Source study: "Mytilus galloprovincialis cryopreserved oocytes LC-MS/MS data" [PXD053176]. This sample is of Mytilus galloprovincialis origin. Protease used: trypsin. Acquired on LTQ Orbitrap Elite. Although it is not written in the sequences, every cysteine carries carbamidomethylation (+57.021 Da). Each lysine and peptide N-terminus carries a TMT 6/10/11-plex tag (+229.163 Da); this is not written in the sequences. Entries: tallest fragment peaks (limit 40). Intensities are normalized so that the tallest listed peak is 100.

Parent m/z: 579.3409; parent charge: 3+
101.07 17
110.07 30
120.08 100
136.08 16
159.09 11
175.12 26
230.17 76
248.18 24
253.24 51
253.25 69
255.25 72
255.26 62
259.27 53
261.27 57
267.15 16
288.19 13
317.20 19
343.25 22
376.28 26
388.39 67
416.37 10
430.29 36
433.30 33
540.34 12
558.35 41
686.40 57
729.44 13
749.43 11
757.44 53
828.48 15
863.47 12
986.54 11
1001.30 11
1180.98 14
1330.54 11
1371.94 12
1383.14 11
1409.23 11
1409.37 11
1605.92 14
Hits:
1. LSQQAAASGLFGK (confidence 99%)
PTMs: only the fixed ones
Chemical formula: C72[13C]8H132N18[15N]2O22
Monoisotopic mass: 1735.0034 Da
Precursor mass error: -1.5 ppm
Share of listed intensity explained: 42%
Bonds covered: 9 of 12
Measured neutral mass: 1735.001 Da
Peak identities: 101.07: immonium Q, 120.08: immonium F, 230.17: tag ion, 343.25: b1, 376.28: y1, 430.29: b2, 433.30: y2, 540.34: b3-18, 558.35: b3, 686.40: b4, 729.44: a5, 757.44: b5, 828.48: b6, 986.54: b8